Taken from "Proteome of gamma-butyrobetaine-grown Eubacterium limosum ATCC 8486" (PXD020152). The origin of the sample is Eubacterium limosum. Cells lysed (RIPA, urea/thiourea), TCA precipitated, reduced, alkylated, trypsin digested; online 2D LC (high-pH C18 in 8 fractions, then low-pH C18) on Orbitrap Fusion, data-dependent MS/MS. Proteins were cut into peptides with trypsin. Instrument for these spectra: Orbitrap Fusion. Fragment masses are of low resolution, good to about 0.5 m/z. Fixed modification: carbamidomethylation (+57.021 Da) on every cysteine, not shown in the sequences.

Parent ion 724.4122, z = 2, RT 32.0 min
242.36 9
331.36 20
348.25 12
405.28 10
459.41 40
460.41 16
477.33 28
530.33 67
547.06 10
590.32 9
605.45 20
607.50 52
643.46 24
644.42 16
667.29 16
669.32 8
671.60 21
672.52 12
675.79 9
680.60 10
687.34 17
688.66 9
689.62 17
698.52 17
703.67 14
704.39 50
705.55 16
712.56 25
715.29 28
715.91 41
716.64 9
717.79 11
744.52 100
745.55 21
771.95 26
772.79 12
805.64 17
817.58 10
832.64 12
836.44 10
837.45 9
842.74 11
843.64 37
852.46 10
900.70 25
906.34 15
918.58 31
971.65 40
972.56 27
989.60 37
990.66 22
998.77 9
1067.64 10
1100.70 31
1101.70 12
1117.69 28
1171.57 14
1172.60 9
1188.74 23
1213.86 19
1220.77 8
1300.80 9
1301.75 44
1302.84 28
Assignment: AYLEQVTLAQALK [99%]
Theoretical neutral mass: 1446.8082 Da
Precursor error: +1.1 ppm
Intensity explained: 62%
Bonds covered: 11 of 12
From protein: 1-deoxy-D-xylulose 5-phosphate reductoisomerase (dxr, A0AAC9W466)
Organism: Eubacterium limosum
Fragment matches: y7 = 744.52; y5 = 530.33; y11^2+ = 607.50; b6 = 704.39; b12 = 1301.75; y9 = 971.65; y4 = 459.41; b9 = 989.60; y8 = 843.64; y10 = 1100.70; b8 = 918.58; b12 13C = 1302.84; b10 = 1117.69; b4 = 477.33; y6 = 643.46; b11 = 1188.74; b9 13C = 990.66; y7 13C = 745.55; y3 = 331.36; b5 = 605.45; y11 = 1213.86; b6-NH3 = 687.34; y4 13C = 460.41; b6 13C = 705.55; b11-NH3 = 1171.57; b3 = 348.25; y10 13C = 1101.70; b11-NH3 13C = 1172.60